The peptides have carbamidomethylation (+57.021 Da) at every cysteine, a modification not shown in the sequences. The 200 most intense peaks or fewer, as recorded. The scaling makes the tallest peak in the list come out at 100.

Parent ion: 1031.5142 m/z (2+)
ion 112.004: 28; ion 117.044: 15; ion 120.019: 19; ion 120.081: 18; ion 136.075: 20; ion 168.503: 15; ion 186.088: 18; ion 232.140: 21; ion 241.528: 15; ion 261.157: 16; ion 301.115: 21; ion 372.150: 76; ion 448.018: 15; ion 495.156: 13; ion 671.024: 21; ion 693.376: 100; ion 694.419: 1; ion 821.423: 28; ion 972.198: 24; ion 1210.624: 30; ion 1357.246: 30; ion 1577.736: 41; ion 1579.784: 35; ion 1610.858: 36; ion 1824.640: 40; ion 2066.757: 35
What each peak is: 232.140 y2 +GR, 693.376 y6, 821.423 y7 +Q, 1210.624 y10 +EFI, 372.150 b4, 301.115 int GQD, 120.081 F immonium, 136.075 Y immonium
Assignment: AGQDIFGYEFIQPVHQGR, 90%
Formula: C94H136N26O27 | Calculated monoisotopic mass: 2061.0068 Da | Precursor mass error: +3.4 ppm | Bond coverage: 5 of 17 | Stretches of unproven order: A1-D4, I5-Y8, E9-I11, P13-Q16, G17-R18

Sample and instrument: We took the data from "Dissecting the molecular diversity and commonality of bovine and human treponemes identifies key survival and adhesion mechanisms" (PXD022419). Conditions of this sample: organism: Treponema pedis; material: cell pellet. The digestion used trypsin. Analysis was carried out on Q Exactive.